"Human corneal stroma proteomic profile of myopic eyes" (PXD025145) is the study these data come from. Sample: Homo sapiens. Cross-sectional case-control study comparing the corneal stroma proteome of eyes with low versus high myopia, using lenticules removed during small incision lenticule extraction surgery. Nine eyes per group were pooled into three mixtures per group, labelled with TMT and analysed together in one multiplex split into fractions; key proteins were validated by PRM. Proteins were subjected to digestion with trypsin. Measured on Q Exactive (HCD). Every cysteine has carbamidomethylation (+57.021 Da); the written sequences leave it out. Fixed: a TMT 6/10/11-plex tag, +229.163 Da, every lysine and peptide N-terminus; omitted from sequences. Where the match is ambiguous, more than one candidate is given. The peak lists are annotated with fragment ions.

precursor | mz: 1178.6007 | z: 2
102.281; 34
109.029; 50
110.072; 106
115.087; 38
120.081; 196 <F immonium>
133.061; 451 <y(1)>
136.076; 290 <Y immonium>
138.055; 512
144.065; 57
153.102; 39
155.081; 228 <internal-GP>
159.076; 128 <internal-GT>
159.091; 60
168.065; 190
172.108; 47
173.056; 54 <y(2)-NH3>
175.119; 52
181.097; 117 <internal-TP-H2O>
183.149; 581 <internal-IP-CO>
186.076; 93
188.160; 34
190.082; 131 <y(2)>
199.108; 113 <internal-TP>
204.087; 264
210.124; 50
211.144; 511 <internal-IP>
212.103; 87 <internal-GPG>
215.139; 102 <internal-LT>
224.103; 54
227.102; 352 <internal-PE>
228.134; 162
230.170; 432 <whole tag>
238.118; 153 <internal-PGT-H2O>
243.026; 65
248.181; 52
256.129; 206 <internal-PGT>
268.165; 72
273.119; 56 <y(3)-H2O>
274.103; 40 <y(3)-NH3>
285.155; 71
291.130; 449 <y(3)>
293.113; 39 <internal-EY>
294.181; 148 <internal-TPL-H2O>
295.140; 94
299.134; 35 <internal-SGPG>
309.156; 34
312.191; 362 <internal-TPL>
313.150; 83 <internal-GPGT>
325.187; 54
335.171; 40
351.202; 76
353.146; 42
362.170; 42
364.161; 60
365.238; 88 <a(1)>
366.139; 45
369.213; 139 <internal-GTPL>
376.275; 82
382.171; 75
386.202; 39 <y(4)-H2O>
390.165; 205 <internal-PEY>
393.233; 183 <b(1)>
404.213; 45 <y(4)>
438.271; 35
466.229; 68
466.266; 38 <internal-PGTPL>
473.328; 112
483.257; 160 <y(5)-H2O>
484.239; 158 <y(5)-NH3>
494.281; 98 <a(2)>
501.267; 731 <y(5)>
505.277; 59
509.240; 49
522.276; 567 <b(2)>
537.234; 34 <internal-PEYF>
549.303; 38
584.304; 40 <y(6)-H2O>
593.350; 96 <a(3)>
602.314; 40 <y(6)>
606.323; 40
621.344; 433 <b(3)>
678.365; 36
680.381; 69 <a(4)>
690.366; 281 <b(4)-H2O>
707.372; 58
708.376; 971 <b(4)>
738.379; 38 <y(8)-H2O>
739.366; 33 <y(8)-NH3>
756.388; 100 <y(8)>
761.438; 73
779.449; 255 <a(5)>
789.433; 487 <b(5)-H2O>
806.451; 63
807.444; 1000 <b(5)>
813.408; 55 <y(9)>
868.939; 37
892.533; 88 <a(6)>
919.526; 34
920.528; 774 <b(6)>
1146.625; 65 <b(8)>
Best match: YEVSVIPEYFSGPGTPLTGN (0.99)
Mods: only the fixed ones
Theoretical neutral mass: 2355.1837 Da
Precursor mass error: +1.3 ppm
Explained intensity: 79%
Cleavages seen: 15 of 19
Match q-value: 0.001
Protein: Collagen alpha-1(XII) chain (COL12A1, Q99715)
Organism: Homo sapiens
Cleavage: one end was not made by the enzyme
Order not shown by the fragments: P7-E8, Y9-S11, P13-G14